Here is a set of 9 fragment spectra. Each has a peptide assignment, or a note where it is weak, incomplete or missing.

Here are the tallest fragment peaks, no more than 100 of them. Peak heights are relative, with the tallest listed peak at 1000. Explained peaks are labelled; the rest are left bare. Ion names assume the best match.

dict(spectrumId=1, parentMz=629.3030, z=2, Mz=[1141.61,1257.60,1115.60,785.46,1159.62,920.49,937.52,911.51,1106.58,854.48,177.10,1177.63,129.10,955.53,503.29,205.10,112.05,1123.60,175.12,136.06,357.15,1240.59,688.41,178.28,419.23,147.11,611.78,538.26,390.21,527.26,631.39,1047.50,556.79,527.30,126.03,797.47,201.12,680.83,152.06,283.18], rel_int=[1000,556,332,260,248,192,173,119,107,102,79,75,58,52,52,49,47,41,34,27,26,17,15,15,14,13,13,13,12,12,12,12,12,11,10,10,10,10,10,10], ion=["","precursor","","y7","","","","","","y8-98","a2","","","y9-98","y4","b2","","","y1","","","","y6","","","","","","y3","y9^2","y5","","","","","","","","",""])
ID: GFTS[Phospho]PGKLNTR
ID confidence: high, 90%
Other possibilities: GFT[Phospho]SPGKLNTR [very low, 5%]
Localization is not certain.

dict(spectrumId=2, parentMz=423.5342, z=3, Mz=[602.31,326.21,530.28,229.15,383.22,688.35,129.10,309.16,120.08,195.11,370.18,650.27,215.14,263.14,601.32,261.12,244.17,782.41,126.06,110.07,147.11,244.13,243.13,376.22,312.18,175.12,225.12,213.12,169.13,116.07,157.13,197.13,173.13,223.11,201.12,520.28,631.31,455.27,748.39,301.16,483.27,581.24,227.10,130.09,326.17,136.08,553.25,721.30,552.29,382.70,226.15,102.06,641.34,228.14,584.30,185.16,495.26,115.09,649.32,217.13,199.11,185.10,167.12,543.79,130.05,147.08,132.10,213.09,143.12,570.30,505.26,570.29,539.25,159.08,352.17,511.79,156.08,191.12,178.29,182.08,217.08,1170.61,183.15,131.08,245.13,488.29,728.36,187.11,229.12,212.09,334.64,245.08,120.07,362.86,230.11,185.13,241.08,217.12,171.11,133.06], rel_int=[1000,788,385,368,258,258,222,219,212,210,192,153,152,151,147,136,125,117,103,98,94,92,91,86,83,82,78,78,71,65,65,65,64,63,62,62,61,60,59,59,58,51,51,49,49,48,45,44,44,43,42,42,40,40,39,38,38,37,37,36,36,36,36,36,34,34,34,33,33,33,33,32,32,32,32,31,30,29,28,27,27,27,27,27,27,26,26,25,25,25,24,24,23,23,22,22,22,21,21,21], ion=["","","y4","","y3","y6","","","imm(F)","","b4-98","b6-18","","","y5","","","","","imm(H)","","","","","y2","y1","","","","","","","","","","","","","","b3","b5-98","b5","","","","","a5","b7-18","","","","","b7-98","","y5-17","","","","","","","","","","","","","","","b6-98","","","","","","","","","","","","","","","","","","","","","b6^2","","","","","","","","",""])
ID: RGSS[Phospho]LSAFAHR
ID confidence: low, 55%
Other possibilities: RGS[Phospho]SLSAFAHR [low, 45%]
Localization is not certain.

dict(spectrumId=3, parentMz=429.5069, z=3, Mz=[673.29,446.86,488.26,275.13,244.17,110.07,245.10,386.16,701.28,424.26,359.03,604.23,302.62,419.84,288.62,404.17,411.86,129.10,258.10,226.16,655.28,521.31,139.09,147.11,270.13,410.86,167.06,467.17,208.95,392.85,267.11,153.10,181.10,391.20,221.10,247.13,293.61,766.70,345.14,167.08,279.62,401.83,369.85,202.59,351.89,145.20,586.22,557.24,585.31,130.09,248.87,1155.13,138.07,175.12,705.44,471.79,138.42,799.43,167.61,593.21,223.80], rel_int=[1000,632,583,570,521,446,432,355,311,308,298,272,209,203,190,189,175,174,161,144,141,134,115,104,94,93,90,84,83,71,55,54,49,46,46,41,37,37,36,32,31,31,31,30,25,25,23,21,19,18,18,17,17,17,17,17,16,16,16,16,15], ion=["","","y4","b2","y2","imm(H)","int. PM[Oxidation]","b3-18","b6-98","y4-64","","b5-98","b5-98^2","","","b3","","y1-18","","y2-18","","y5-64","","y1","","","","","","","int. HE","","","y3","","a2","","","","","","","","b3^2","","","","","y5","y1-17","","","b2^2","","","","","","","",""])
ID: HHEMS[Phospho]PPM[Oxidation]PK
ID confidence: very high, 99%

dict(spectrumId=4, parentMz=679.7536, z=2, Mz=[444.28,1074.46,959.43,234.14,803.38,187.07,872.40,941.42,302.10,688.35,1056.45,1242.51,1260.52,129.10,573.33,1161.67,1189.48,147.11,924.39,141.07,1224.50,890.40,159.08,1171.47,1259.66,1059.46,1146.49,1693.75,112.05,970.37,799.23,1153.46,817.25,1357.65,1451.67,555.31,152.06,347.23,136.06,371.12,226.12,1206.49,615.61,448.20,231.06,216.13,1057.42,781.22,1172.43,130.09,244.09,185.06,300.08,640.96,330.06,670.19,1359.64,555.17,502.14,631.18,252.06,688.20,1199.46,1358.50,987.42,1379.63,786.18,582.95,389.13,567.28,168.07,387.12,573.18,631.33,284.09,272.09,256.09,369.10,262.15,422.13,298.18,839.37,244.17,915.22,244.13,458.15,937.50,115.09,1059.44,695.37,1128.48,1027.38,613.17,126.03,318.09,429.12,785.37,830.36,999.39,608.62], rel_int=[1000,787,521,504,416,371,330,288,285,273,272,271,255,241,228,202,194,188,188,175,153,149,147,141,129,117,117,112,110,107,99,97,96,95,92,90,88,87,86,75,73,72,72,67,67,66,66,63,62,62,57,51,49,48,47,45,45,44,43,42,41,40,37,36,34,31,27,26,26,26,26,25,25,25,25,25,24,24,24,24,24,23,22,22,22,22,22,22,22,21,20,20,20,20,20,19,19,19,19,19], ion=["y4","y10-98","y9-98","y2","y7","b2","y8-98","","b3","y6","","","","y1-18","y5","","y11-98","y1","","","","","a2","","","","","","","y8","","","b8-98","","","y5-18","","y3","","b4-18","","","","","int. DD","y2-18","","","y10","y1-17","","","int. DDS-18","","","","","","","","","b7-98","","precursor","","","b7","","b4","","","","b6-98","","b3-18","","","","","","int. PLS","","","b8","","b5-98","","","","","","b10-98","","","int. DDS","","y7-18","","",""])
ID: ADDSS[Phospho]DDEPLSK
ID confidence: very high, 98%

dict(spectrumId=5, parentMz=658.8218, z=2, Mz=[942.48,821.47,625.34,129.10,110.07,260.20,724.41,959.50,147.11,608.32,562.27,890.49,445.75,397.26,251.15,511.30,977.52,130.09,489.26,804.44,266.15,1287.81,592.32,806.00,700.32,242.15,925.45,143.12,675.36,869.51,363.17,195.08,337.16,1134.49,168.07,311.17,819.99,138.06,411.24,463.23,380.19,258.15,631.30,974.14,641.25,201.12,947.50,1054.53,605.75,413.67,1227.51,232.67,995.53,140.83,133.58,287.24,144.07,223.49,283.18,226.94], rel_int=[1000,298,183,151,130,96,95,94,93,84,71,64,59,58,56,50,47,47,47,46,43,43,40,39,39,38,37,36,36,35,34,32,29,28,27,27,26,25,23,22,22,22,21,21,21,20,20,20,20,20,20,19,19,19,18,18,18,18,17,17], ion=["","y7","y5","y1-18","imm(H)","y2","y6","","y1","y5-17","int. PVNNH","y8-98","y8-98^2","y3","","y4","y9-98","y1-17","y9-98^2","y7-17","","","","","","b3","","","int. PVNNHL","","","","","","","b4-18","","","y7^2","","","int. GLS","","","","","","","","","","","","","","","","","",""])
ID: AGLSS[Phospho]PVNNHLK
ID confidence: very high, 98%

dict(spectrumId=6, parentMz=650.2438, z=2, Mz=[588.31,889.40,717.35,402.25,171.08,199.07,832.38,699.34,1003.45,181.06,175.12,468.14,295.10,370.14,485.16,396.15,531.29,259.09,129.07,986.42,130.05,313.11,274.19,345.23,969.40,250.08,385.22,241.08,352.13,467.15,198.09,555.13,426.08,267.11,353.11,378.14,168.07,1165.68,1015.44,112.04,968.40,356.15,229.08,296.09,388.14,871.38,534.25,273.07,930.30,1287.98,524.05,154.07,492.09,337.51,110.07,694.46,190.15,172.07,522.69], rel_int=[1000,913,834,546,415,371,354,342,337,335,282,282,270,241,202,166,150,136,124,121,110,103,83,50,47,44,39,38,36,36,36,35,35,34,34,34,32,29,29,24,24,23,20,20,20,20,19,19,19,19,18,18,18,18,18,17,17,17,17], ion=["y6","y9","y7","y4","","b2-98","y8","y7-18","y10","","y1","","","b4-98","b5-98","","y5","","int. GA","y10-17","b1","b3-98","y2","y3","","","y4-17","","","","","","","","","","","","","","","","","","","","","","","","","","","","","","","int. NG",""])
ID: [Acetyl]-SS[Phospho]NGDEGEGAVR
ID confidence: moderate, 75%
Other possibilities: [Acetyl]-S[Phospho]SNGDEGEGAVR [very low, 20%]
Localization is not certain.

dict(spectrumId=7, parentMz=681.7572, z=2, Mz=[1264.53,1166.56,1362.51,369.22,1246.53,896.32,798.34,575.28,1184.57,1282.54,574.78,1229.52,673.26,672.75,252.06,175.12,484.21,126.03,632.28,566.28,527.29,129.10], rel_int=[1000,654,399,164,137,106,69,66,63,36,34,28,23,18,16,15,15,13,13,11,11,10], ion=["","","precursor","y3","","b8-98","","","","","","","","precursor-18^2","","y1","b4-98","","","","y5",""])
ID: REES[Phospho]SS[Phospho]ASPPR
ID confidence: very low, 35%
Other possibilities: REES[Phospho]S[Phospho]SASPPR [very low, 30%]; REESS[Phospho]S[Phospho]ASPPR [very low, 10%]; REES[Phospho]SSAS[Phospho]PPR [very low, 10%]; other [very low, 15%]
Localization is not certain.

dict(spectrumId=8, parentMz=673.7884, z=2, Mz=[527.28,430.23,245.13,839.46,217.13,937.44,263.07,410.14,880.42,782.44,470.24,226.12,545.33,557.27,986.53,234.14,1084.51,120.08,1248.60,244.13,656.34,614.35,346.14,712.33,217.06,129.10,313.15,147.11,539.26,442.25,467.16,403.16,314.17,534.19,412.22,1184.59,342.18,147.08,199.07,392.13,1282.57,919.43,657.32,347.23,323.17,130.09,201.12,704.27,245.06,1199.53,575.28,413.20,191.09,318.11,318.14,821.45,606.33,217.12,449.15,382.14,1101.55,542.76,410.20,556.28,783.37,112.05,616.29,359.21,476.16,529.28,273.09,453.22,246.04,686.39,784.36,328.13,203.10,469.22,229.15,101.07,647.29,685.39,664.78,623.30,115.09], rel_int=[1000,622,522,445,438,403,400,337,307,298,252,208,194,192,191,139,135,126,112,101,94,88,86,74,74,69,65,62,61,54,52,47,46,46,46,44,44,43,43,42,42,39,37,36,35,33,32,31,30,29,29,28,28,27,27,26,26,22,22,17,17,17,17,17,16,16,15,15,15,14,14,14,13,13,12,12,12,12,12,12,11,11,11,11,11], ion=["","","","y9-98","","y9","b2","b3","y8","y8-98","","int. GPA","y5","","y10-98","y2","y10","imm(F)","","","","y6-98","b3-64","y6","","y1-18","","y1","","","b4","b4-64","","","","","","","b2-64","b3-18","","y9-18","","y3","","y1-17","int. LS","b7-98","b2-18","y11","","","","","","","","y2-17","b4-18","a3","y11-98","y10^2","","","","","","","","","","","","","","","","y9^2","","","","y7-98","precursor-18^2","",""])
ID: M[Oxidation]DFGPAS[Phospho]PTLSK
ID confidence: very high, 99%

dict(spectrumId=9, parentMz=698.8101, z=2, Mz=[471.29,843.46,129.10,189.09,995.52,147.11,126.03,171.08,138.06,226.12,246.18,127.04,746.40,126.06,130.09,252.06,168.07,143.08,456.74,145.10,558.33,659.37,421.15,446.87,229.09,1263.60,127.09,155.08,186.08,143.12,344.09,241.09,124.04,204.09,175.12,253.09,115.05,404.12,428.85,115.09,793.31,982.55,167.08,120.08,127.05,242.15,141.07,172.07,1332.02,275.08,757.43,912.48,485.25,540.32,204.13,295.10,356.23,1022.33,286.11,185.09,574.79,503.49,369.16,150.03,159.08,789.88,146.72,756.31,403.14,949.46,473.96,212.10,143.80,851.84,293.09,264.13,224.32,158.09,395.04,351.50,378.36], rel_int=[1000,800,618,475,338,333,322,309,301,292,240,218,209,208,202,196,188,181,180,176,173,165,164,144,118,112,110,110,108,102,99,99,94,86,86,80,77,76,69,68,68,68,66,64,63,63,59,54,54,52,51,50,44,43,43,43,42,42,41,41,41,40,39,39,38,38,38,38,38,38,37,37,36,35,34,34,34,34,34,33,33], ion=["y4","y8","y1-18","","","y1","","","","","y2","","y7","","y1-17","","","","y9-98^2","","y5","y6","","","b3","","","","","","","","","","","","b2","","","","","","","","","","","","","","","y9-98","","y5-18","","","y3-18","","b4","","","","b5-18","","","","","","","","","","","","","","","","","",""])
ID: GGNGTS[Phospho]PSTSPQVK
ID confidence: very high, 98%

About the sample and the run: Taxon: Exaiptasia diaphana. The protease here was trypsin. These are deconvoluted peaks, so an ion of higher charge, the precursor included, can appear at its 1+ m/z.